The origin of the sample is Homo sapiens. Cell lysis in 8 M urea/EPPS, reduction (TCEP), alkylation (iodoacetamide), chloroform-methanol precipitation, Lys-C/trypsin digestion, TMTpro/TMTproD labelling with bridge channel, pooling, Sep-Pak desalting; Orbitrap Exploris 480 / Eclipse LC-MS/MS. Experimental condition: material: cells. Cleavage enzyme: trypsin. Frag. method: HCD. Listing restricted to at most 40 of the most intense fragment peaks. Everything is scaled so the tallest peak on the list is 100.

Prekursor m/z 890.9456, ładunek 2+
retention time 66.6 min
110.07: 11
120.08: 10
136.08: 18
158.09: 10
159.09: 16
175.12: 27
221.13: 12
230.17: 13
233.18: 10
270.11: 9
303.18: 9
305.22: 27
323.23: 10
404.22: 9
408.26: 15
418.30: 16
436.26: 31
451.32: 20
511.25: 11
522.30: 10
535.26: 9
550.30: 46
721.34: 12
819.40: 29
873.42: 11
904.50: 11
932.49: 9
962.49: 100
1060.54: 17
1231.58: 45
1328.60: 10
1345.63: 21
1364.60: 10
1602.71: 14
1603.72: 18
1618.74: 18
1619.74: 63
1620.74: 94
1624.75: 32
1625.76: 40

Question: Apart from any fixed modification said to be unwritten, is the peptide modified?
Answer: Yes, report a TMTpro tag on the N-terminus.

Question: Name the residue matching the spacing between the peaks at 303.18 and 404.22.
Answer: The peaks are 101.04 apart, matching threonine (T) with residue mass 101.05.

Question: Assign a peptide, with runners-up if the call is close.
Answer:
  [+304.2071]-MNPGDLQWMTAGR (prob. 0.99)

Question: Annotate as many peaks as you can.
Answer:
y(1)-17 158.09
W immonium 159.09
y(1) 175.12
internal-PGD 270.11
y(3) 303.18
cleaved tag 305.22
y(4) 404.22
a(1) 408.26
b(1) 436.26
internal-PGDLQ 511.25
a(2) 522.30
y(5) 535.26
b(2) 550.30
y(6) 721.34
b(5) 819.40
b(6) 932.49
y(8) 962.49
b(7) 1060.54
y(11) 1231.58
y(12)-17 1328.60
y(12) 1345.63

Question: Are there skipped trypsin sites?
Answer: Count: 0.